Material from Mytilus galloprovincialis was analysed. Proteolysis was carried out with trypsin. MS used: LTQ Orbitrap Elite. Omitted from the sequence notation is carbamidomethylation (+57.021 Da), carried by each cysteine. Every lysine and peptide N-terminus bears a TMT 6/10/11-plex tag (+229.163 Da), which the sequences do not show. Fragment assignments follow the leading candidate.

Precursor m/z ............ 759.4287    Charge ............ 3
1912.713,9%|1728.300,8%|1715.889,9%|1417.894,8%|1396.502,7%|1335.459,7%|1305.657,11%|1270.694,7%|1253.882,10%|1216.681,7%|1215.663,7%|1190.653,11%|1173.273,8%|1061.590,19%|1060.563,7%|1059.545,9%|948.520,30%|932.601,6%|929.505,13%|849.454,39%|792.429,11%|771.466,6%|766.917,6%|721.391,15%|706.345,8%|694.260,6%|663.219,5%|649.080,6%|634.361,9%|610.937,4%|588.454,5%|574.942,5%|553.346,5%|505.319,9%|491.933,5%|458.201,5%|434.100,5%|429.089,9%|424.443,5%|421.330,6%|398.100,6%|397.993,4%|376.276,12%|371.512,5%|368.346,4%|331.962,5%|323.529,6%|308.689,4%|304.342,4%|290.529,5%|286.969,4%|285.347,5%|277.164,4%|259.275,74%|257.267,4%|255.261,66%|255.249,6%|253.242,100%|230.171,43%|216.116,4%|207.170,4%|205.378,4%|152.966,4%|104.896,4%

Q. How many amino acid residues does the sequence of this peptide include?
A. Its length is 15 residues.

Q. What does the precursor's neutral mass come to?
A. With 1.00728 as the proton mass, (m/z − 1.00728) × 3 = 2275.264 Da.

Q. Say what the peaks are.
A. 230.171 [whole tag], 376.276 [y1], 505.319 [y2], 634.361 [y3], 721.391 [y4], 792.429 [y5], 849.454 [y6], 929.505 [y13-H2O 2+], 948.520 [y7], 1061.590 [y8], 1190.653 [y9], 1215.663 [b7], 1305.657 [y10]

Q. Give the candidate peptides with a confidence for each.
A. {"NGNKVDEIVGASEEK": "very strong, 99%"}